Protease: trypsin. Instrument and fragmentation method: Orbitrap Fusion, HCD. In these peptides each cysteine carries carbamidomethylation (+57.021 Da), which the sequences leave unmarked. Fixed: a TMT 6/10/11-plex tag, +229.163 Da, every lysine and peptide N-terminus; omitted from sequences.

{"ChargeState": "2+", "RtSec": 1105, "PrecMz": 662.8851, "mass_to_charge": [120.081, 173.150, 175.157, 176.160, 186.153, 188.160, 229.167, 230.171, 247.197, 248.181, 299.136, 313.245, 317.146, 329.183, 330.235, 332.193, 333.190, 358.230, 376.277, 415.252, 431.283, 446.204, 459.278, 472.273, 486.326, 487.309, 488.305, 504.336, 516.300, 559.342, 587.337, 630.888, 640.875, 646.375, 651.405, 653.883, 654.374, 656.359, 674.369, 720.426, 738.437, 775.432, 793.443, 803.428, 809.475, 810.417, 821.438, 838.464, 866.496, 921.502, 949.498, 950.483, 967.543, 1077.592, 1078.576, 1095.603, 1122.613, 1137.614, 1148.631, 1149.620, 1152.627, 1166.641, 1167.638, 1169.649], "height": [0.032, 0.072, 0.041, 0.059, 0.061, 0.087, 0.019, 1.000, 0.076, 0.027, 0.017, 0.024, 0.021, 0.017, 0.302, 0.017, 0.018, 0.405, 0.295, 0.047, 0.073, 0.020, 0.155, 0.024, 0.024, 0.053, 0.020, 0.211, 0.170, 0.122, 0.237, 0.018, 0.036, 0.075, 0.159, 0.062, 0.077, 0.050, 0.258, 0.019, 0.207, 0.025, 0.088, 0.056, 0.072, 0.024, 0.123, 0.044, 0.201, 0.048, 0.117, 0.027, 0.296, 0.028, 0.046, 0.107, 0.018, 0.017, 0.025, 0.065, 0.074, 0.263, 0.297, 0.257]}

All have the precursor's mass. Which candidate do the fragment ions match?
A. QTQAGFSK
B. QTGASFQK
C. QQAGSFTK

B, QTGASFQK. The b and y ion matches total 8 for A, 14 for B and 4 for C.

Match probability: 99%
Assigned peaks:
imm. F 120.08
tag ion 230.17
int(TGAS) 317.15
a1+ 330.24
b1+ 358.23
y1+ 376.28
a2+ 431.28
b2+ 459.28
y2-H2O+ 486.33
y2-NH3+ 487.31
a3+ 488.31
y2+ 504.34
b3+ 516.30
a4+ 559.34
b4+ 587.34
a5+ 646.38
y3+ 651.41
precursor-H2O++ 653.88
precursor-NH3++ 654.37
b5-H2O+ 656.36
b5+ 674.37
y4-H2O+ 720.43
y4+ 738.44
a6+ 793.44
b6-H2O+ 803.43
y5+ 809.48
b6+ 821.44
y6+ 866.50
a7+ 921.50
b7+ 949.50
y7+ 967.54